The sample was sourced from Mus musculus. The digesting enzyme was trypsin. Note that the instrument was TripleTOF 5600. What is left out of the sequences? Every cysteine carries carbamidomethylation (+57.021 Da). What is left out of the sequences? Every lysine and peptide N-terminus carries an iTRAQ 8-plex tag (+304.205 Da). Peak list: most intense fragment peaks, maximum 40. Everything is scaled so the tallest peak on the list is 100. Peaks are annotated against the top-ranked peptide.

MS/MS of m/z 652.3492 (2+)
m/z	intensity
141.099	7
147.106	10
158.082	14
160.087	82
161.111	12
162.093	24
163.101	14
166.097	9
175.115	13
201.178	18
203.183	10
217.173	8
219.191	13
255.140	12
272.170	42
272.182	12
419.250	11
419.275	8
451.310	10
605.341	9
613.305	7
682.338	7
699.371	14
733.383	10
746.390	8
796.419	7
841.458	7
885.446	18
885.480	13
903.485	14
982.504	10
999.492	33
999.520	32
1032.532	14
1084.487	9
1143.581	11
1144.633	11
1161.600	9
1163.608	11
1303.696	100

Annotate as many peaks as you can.
175.115: y(1), 255.140: y(2)-NH3, 272.170: y(2), 419.250: b(1), 682.338: y(6)-NH3, 699.371: y(6), 733.383: b(3), 885.446: y(7), 885.480: b(5)-H2O, 903.485: b(5), 1032.532: b(6), 1303.696: prec

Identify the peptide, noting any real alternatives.
- NWQGLEPR | confident

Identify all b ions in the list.
b1, b3, b5 and b6.

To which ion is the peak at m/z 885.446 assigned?
At m/z 885.446 the ion is y(7), which denotes the last 7 residues (WQGLEPR), charge 1+.

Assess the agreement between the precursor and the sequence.
With a calculated m/z of 652.3566, the error comes to -11.4 ppm.